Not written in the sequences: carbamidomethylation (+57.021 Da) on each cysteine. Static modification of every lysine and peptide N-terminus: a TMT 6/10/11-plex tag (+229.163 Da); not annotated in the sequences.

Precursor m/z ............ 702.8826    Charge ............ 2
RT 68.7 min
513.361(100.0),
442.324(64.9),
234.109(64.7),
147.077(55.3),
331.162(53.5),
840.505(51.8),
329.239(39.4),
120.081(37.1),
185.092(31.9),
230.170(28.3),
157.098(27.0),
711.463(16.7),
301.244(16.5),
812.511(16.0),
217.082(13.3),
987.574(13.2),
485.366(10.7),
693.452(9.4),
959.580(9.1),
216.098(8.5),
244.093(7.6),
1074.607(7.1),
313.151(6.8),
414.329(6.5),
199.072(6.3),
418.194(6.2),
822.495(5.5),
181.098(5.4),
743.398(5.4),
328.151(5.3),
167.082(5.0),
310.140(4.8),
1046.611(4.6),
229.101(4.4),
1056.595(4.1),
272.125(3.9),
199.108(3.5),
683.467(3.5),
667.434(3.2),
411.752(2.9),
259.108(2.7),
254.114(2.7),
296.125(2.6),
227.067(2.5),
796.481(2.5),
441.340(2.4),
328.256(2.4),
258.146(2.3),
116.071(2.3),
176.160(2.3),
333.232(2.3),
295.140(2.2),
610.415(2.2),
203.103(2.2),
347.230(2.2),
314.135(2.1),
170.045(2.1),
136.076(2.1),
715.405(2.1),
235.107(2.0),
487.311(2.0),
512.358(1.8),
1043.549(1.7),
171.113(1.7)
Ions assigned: {"120.081": "imm. F", "147.077": "y1", "157.098": "internal-SP-CO", "167.082": "internal-SP-H2O", "171.113": "internal-PT-CO", "181.098": "internal-PT-H2O", "185.092": "internal-SP", "199.108": "internal-PT", "216.098": "y2-H2O", "217.082": "y2-NH3", "230.170": "whole tag", "234.109": "y2", "235.107": "internal-FS", "254.114": "internal-SPS-H2O", "272.125": "internal-SPS", "301.244": "a1", "310.140": "internal-PTE-H2O", "313.151": "y3-H2O", "314.135": "y3-NH3", "328.151": "internal-PTE", "329.239": "b1", "331.162": "y3", "414.329": "a2", "418.194": "y4", "442.324": "b2", "485.366": "a3", "513.361": "b3", "610.415": "b4", "683.467": "a5", "693.452": "b5-H2O", "711.463": "b5", "812.511": "a6", "822.495": "b6-H2O", "840.505": "b6", "959.580": "a7", "987.574": "b7", "1046.611": "a8", "1056.595": "b8-H2O", "1074.607": "b8"}
Possible peptides:
1. VLAPTEFSPSQ	very strong
Chemical formula: C61[13C]4H102N13[15N]O20
Precursor mass error: +0.5 ppm
Matched intensity: 91%
Bonds covered: 10 of 10
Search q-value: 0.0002
Protein match: Protein NipSnap (Nipsnap, Q9VXK0)
Taxon: Drosophila melanogaster

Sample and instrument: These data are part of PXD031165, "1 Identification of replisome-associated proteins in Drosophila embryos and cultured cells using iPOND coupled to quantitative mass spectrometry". Organism(s): Drosophila melanogaster. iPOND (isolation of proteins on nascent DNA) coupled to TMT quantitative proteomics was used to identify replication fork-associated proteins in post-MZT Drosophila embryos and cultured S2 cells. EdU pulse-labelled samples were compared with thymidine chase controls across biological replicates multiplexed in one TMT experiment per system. Sample details: extract: iPOND streptavidin pull-down of EdU-labelled nascent chromatin; multiplexed conditions: EdU pulse and thymidine chase replicates. The proteins were cleaved with trypsin. Peptide fragmentation: HCD.